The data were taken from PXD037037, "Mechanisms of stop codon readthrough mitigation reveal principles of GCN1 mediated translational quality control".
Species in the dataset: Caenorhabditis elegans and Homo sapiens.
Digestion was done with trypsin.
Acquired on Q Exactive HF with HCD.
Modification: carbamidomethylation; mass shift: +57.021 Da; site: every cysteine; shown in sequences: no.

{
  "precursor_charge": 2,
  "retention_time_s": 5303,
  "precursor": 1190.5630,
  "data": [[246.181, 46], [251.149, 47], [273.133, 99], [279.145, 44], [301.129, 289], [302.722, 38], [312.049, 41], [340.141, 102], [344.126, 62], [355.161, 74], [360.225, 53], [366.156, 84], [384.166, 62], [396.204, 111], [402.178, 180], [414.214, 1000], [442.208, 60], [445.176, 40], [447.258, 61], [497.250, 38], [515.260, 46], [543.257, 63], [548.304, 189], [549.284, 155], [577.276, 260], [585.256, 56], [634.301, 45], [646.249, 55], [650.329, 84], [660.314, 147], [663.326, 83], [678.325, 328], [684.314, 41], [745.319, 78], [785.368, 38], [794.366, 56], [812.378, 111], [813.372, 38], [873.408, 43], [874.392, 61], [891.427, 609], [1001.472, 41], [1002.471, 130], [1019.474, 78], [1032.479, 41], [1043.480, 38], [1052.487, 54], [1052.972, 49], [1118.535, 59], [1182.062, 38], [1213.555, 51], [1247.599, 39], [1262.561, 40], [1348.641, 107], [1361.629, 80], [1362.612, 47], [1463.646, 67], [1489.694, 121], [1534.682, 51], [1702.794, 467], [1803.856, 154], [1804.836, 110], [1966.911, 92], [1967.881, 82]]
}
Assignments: 246.181 -> y2, 360.225 -> y3, 447.258 -> y4, 548.304 -> y5, 663.326 -> y6, 794.366 -> y7, 891.427 -> y8, 1019.474 -> y9, 1118.535 -> y10, 1247.599 -> y11, 1348.641 -> y12, 1463.646 -> y13, 1534.682 -> y14, 1702.794 -> y16, 1803.856 -> y17, 1966.911 -> y18, 1052.487 -> y19^2, 414.214 -> b3, 577.276 -> b4, 678.325 -> b5, 1032.479 -> b9, 1262.561 -> b11, 1361.629 -> b12, 1489.694 -> b13, 873.408 -> y8-H2O, 874.392 -> y8-NH3, 1001.472 -> y9-H2O, 1002.471 -> y9-NH3, 1043.480 -> y19-H2O^2, 396.204 -> b3-H2O, 660.314 -> b5-H2O, 785.368 -> b14-NH3^2, 549.284 -> a4, 650.329 -> a5, 1182.062 -> p-NH3^2, 251.149 -> LH internal, 273.133 -> HY-CO internal, 301.129 -> HY internal, 344.126 -> PMD internal, 355.161 -> PAAD internal, 384.166 -> HYT-H2O internal, 402.178 -> HYT internal, 445.176 -> PMDT internal, 515.260 -> LHYT internal, 585.256 -> PAADTE internal, 646.249 -> PMDTSN internal
Putative IDs:
#1 YLHYTPAADTEVQPMDTSNVK (firm, 99%)
Molecular formula: C104H158N26O36S
Precursor mass error: +2.6 ppm
Matched intensity: 84%
Bonds covered: 17 of 20
Species: Caenorhabditis elegans